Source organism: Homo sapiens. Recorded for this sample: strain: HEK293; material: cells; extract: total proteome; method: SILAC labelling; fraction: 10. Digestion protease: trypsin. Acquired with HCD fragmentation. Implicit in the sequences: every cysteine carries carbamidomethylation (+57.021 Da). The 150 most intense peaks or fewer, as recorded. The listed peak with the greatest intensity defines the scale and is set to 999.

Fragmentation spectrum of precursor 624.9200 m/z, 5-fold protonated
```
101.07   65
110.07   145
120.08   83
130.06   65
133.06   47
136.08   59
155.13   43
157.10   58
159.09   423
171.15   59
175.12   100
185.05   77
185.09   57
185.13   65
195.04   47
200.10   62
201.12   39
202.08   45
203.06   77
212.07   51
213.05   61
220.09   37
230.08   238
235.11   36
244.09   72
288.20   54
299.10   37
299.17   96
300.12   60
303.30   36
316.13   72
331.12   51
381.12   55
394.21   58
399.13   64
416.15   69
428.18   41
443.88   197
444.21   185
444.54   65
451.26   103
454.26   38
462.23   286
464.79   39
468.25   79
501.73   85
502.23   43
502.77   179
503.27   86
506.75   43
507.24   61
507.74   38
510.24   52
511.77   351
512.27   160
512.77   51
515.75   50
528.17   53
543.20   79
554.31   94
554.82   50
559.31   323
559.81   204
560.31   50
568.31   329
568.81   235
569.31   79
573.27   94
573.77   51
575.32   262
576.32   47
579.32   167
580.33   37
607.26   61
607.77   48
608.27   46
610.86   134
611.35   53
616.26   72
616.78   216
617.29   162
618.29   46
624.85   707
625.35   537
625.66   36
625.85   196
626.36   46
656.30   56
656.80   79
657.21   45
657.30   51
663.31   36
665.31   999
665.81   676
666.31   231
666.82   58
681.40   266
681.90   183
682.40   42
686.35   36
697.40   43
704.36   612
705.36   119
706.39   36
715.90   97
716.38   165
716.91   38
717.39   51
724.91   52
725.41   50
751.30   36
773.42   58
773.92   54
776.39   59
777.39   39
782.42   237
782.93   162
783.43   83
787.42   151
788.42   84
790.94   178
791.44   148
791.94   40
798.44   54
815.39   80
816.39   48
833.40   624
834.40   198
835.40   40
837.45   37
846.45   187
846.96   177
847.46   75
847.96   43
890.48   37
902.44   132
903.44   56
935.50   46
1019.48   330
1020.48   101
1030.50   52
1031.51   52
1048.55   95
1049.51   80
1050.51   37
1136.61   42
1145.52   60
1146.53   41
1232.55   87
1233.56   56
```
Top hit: RTTPLQTHSIIISDQVPSDQDAHQYLR via the M+1 peak - 90%
Modified residues: none; Molecular formula: C134H215N41O45; Monoisotopic mass: 3118.5796 Da; Protein match: Testis-specific Y-encoded-like protein 1 (TSPYL1, Q9H0U9); Protein positions: 9-35; Organism: Homo sapiens
Peak labels: 665.31: y11(2+), 665.81: y11(2+)+i, 511.77: b9(2+), 568.31: b10(2+), 559.31: b10-18(2+), 681.40: b12(2+), 782.42: b14(2+), 568.81: b10(2+)+i, 666.31: y11(2+)+2i, 616.78: y10(2+), 559.81: b10-18(2+)+i, 443.88: y11(3+), 846.45: b15(2+), 444.21: int(ISDQ), 681.90: b12(2+)+i, 502.77: b9-18(2+), 846.96: b15(2+)+i, 579.32: y4, 716.38: y5, 782.93: b14(2+)+i, 617.29: y10(2+)+i, 512.27: b9(2+)+i, 787.42: y6, 110.07: imm H, 902.44: y7, 451.26: y3, 175.12: y1, 715.90: b13-18(2+), 573.27: y9(2+), 1232.55: y10, 503.27: b9-18(2+)+i, 788.42: y6+i, 783.43: b14(2+)+2i, 569.31: b10(2+)+2i, 543.20: int(PSDQD), 468.25: b8(2+), 656.80: y11-17(2+), 185.05: int(SD-18), 203.06: int(SD), 847.46: b15(2+)+2i, 244.09: int(DQ), 101.07: imm Q, 507.24: y8-17(2+), 300.12: int(PSD), 1145.52: y9, 136.08: imm Y, 157.10: int(PS-28), 773.42: b14-18(2+), 666.82: y11(2+)+3i, 394.21: y6(2+), 185.09: int(PS), 656.30: y11-18(2+), 1233.56: y10+i, 903.44: y7+i, 773.92: b14-18(2+)+i, 288.20: y2, 798.44: b7, 1031.51: y8+i, 1030.50: y8, 724.91: b13(2+), 573.77: y9(2+)+i, 657.30: y11-17(2+)+i, 512.77: b9(2+)+2i, 331.12: int(SDQ), 717.39: y5+i, 725.41: b13(2+)+i, 515.75: y8(2+), 560.31: b10-18(2+)+2i, 935.50: b8, 697.40: b6, 506.75: y8-18(2+), 847.96: b15(2+)+3i, 682.40: b12(2+)+2i, 1146.53: y9+i, 428.18: int(PSDQ), 201.12: int(SI), 507.74: y8-17(2+)+i, 837.45: b15-18(2+), 580.33: y4+i